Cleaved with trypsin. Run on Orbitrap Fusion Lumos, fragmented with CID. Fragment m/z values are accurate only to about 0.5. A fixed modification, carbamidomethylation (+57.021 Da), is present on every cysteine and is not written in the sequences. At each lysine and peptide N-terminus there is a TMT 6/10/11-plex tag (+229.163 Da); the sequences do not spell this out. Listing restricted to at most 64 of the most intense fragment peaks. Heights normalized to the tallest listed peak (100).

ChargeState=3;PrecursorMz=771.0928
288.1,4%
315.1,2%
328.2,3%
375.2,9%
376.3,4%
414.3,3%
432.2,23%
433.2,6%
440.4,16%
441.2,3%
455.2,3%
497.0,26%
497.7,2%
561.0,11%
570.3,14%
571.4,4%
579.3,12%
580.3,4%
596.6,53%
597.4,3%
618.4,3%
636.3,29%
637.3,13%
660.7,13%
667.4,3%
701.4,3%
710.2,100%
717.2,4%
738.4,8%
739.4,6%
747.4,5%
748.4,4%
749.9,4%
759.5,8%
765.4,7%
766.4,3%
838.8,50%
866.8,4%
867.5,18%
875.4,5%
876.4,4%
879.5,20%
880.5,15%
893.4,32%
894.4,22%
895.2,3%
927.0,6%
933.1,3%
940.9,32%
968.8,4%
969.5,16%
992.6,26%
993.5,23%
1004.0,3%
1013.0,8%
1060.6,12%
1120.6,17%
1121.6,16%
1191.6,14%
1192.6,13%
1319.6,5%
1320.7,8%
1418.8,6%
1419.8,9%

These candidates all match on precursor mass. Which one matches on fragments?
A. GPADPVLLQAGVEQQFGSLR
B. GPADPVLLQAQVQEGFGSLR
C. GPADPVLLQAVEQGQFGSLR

GPADPVLLQAQVQEGFGSLR, listed as B. Matched b and y fragment ions: 18 for A, 22 for B and 19 for C.

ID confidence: very strong
Labelled peaks:
y2	288.1
y3	375.2
y4-H2O	414.3
y4	432.2
y4 iso1	433.2
b7^2+	440.4
b3	455.2
y9^2+ or b8^2+	497.0
y10^2+	561.0
b4	570.3
b4 iso1	571.4
y5	579.3
y5 iso1	580.3
b10^2+ or y11^2+	596.6
y6-H2O	618.4
y6	636.3
y6 iso1	637.3
b11^2+ or y12^2+	660.7
b5	667.4
b12^2+	710.2
a6	738.4
y7-H2O	747.4
y7	765.4
b14^2+	838.8
y8-H2O	875.4
b7	879.5
y8	893.4
y8 iso1	894.4
b16^2+	940.9
b17^2+	969.5
b8 or y9	992.6
y10 or b9	1120.6
y11	1191.6
y11 iso1	1192.6
b12	1418.8